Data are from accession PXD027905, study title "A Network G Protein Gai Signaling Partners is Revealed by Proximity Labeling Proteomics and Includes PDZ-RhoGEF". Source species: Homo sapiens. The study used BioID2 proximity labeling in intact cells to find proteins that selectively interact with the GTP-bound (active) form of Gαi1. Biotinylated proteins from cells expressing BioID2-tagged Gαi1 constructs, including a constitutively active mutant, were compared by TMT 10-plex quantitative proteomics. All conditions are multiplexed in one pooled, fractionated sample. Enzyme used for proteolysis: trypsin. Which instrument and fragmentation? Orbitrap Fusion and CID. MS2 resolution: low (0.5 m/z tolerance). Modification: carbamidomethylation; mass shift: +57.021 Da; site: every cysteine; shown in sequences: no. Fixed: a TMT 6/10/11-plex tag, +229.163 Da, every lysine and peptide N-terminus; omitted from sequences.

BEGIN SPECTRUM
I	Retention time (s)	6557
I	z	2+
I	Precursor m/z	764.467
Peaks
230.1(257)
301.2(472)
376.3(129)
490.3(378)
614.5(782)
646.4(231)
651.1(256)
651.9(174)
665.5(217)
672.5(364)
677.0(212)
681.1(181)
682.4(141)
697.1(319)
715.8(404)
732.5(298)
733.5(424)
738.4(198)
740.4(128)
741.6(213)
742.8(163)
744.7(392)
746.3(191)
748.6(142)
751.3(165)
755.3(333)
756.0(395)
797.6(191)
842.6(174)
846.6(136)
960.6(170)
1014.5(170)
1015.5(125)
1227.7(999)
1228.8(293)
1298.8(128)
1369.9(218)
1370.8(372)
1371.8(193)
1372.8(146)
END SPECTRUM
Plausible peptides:
1) APGLNLSGVGGK (confidence 99%)
Molecular formula: C62[13C]8H120N16[15N]2O19
Calculated mass: 1526.9186 Da
Backbone bonds with an ion: 7 of 11
Protein match: Neuroblast differentiation-associated protein AHNAK (AHNAK, Q09666)
Location: 5326-5337
Specificity: one end was not made by the enzyme
Labelled peaks:
mz,ion
1227.7,y11
614.5,y11++
301.2,b1
733.5,y6
490.3,y3
755.3,precursor-H2O++
1228.8,y11 M+1
646.4,y5
665.5,b5-NH3
960.6,y8
682.4,b5
846.6,y7
376.3,y1